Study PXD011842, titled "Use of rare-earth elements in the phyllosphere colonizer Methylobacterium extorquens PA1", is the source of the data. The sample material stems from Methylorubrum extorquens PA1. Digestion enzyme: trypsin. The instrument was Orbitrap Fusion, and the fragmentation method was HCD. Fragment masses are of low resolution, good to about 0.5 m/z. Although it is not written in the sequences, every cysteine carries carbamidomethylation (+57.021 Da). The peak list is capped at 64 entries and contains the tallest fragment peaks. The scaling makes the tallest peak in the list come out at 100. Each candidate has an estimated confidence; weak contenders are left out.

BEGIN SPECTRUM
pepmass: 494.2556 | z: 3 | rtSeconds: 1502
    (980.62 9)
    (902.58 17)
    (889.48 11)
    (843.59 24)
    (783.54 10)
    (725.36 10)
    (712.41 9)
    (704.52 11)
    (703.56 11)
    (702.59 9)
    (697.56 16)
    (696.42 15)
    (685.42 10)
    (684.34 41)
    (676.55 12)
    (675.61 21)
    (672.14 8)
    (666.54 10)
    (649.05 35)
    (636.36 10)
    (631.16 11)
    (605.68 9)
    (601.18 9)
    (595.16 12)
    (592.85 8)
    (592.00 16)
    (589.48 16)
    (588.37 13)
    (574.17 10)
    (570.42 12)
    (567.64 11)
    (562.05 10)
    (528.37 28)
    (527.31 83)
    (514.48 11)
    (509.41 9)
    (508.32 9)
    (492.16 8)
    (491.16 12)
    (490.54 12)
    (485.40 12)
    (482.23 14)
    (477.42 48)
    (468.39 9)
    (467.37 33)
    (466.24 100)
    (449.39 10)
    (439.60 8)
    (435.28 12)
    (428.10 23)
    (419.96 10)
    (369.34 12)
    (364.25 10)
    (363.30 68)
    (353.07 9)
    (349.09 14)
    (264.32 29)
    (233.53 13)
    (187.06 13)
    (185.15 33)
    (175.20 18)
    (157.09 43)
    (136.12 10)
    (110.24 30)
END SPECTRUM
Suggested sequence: IASTQHFTEPPPR, 99%
Mods: none
Molecular formula: C66H101N19O20
Error: -1.4 ppm
Explained intensity: 35%
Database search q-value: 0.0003
Protein's organism: Methylorubrum extorquens
Order not fixed by the main ion series: S3-Q5, T8-E9
Peak annotations:
| m/z | ion |
|---|---|
| 110.24 | immonium H |
| 157.09 | a2 or y1-H2O |
| 175.20 | y1 |
| 185.15 | b2 |
| 369.34 | y3 |
| 466.24 | y4 |
| 467.37 | y4 M+1 |
| 508.32 | b9^2+ |
| 605.68 | y10^2+ or b11^2+ |
| 649.05 | y11^2+ |
| 684.34 | y12^2+ |
| 696.42 | y6 |
| 843.59 | y7 |
| 980.62 | y8 |